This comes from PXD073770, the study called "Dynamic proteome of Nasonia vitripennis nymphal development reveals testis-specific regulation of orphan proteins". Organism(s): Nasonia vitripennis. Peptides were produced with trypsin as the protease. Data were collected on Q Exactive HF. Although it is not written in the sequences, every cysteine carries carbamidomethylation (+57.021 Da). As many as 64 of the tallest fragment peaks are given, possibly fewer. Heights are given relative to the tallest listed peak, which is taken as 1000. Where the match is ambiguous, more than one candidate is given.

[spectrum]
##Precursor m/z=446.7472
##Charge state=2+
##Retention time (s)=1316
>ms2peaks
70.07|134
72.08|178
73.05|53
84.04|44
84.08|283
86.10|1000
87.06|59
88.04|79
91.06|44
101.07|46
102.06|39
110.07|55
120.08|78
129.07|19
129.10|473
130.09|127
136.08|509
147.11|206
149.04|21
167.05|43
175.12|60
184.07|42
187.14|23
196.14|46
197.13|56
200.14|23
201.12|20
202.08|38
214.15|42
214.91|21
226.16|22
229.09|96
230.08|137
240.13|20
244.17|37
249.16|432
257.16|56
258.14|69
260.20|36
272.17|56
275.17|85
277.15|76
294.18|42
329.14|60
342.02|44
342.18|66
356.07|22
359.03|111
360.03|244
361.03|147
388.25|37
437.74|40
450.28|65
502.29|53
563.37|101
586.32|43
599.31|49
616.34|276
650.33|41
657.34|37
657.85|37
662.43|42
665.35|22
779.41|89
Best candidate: LYNNLQK
Certainty: 0.99
Modified residues: none; Molecular formula: C40H65N11O12; Matched intensity: 62%; Backbone bonds with an ion: 6 of 6; From protein: Microtubule-actin cross-linking factor 1 (A0A7M7Q4I4); Location: 5342-5348; Protein's organism: Nasonia vitripennis; Observed mass: 891.480 Da; Order not shown by the fragments: none
Assigned peaks: 84.04 (immonium Q-NH3); 84.08 (immonium K-NH3); 86.10 (immonium L/I); 87.06 (immonium N); 101.07 (immonium Q); 129.10 (y1-H2O); 130.09 (y1-NH3); 136.08 (immonium Y); 147.11 (y1); 229.09 (NN internal); 249.16 (a2); 257.16 (y2-H2O); 258.14 (y2-NH3); 275.17 (y2); 277.15 (b2); 342.18 (NNL internal); 388.25 (y3); 502.29 (y4); 599.31 (y5-NH3); 616.34 (y5); 779.41 (y6)